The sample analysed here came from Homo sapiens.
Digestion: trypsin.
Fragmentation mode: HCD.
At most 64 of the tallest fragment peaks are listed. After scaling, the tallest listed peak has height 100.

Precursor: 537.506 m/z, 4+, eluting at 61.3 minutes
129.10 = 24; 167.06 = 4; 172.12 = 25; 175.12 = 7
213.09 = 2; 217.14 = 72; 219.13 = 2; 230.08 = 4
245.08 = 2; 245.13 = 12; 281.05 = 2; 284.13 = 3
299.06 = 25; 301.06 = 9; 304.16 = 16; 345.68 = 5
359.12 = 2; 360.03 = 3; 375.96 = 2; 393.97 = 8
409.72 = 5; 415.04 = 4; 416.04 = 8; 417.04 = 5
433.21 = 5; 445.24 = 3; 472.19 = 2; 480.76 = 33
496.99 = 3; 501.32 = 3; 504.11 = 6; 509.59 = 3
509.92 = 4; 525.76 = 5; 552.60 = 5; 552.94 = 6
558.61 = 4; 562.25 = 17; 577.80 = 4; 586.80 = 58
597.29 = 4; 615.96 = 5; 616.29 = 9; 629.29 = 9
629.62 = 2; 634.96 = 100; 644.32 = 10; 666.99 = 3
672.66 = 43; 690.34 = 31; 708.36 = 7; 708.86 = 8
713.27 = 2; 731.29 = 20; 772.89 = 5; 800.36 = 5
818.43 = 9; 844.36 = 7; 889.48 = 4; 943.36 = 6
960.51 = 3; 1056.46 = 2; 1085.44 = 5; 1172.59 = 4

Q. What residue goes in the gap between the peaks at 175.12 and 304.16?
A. Observed 129.04, residue mass 129.04, matched to glutamate (E).

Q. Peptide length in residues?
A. Number of residues: 19.

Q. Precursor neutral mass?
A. 2145.995 Da, calculated as (m/z − 1.00728) × 4.

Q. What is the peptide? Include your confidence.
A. MLGGDEEKDPDAAKKEEER (prob. 99%)

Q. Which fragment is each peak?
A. 175.12 y_1 +R | 304.16 y_2 +E | 433.21 y_3 +E | 562.25 y_4 +E | 690.34 y_5 +K | 345.68 y_5²⁺ | 818.43 y_6 +K | 409.72 y_6²⁺ | 889.48 y_7 +A | 445.24 y_7²⁺ | 960.51 y_8 +A | 480.76 y_8²⁺ | 1172.59 y_10 +PD | 586.80 y_10²⁺ | 644.32 y_11²⁺ +D | 708.36 y_12²⁺ +K | 772.89 y_13²⁺ +E | 558.61 y_14³⁺ +E | 615.96 y_16³⁺ +GD | 634.96 y_17³⁺ +G | 672.66 y_18³⁺ +L | 245.13 b_2 +ML | 577.80 y_10-H2O²⁺ | 217.14 a_2 | 213.09 internal DP | 230.08 internal GGD | 245.08 internal DE | 284.13 internal PDA | 359.12 internal GGDE | 616.29 y_16³⁺ 13C | 708.86 y_12²⁺ 13C

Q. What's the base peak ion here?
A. The identity of the m/z 634.96 peak is y_17³⁺: the last 17 residues (GGDEEKDPDAAKKEEER), charge 3+.

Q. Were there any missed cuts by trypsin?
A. It contains 3, located after K8, K14 and K15.

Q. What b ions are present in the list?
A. b2.

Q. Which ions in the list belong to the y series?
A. y1, y2, y3, y4, y5, y6, y7, y8, y10, y11, y12, y13, y14, y16, y17 and y18.